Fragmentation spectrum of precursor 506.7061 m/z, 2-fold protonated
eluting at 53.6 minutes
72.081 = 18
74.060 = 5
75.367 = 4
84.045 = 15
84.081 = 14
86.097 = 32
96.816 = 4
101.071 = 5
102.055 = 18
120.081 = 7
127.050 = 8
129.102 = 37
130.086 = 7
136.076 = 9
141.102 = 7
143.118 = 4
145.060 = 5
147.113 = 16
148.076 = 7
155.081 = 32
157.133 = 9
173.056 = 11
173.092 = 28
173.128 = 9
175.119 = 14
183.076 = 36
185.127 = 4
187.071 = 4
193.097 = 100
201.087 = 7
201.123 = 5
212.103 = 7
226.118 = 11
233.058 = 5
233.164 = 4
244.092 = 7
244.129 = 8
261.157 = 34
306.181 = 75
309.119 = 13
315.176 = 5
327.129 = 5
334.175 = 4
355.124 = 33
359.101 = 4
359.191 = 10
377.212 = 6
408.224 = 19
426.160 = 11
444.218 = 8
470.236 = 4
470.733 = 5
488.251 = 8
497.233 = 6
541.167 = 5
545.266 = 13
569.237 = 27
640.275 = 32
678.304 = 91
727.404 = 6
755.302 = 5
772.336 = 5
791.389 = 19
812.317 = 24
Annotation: [(84.05, "imm(E-H2O)"), (84.08, "imm(K-NH3)"), (102.06, "a1"), (120.08, "imm(F)"), (129.10, "y1-H2O"), (130.09, "y1-NH3"), (147.11, "y1"), (173.09, "a2"), (183.08, "b2-H2O"), (201.09, "b2"), (244.09, "int(AGD)"), (244.13, "y2-H2O"), (355.12, "b4-H2O"), (426.16, "b5-H2O"), (569.24, "y4"), (640.28, "y5"), (755.30, "y6"), (812.32, "y7")]
Peptide: EAGDAC[Carbamidomethyl]FN[Deamidated]K
P(correct): 0.65
Observed mass: 1011.398 Da

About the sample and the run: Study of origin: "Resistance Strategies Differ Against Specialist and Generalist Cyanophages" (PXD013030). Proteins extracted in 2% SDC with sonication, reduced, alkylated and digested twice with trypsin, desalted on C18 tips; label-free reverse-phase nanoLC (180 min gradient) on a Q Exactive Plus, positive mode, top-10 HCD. Conditions of this sample: organism: Synechococcus; treatment: cyanophage infection. Proteins were proteolysed with trypsin. The peptide ions were fragmented by HCD.